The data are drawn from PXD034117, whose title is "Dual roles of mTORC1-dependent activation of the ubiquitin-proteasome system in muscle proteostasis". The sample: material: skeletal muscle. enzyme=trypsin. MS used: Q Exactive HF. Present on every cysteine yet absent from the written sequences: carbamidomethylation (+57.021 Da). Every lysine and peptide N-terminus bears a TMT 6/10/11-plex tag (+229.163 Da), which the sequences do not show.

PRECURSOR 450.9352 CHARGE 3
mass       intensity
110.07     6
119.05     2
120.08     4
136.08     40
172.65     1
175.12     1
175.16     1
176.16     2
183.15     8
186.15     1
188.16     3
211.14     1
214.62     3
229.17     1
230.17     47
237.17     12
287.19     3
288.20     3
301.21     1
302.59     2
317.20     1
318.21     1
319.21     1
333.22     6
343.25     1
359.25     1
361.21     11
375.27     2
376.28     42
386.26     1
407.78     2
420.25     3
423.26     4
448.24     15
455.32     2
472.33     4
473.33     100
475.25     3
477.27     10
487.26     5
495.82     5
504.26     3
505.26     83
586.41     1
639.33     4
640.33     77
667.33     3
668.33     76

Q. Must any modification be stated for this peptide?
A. Negative.

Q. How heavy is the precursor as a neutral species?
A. Take the m/z, subtract 1.00728, multiply what remains by 3, and you get 1349.784 Da.

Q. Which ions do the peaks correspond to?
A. y1 376.28, y2 473.33, y2²⁺ 237.17, y3 586.41, b1 361.21, b2 448.24, b3 505.26, b4 668.33, y1-NH3 359.25, y2-H2O 455.32, b3-H2O 487.26, a1 333.22, a2 420.25, a3 477.27, a4 640.33, int. PL-CO 183.15, int. PL 211.14, imm. Y 136.08, whole tag 230.17

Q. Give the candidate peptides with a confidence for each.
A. MSGYPLPK, 99%

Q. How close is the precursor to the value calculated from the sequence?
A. Error in ppm: +4.1 (calculated m/z 450.9334).